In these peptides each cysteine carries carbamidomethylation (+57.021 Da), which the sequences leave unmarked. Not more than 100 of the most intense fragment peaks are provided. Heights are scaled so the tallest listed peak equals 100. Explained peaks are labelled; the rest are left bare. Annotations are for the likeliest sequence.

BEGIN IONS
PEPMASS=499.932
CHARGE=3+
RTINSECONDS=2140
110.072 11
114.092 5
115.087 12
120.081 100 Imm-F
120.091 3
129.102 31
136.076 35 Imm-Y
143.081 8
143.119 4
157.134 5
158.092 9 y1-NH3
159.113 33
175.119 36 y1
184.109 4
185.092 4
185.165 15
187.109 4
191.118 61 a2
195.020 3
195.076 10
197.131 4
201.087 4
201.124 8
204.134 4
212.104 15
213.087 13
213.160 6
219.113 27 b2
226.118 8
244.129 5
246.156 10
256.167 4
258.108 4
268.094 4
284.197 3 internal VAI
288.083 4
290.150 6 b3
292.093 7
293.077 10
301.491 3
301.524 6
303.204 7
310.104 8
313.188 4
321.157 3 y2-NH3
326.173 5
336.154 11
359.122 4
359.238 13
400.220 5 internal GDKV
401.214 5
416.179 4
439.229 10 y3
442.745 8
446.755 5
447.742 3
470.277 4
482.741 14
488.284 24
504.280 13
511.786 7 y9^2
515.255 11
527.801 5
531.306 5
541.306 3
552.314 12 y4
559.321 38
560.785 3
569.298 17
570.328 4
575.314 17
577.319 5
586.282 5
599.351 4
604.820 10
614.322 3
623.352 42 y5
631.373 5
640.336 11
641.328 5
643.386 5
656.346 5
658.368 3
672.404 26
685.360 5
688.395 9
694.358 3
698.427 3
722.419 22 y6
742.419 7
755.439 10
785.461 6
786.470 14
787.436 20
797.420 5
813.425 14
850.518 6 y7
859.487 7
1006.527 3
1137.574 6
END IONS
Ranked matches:
- AFAANGDKVAITYR via the M+1 peak, good, 90%
- SVSAFGGHGVVVPER, speculative, 5%
Chemical formula: C67H105N19O20
Monoisotopic mass: 1495.7783 Da
Share of listed intensity explained: 35%
Cleavages seen: 9 of 13
Residues the ladder does not order: A1-F2, A4-N5, G6-D7, T12-Y13

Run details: Biological source: Streptomyces peucetius subsp. caesius. The peptides result from digestion with trypsin. Precursors were fragmented using HCD; instrument: Q Exactive HF.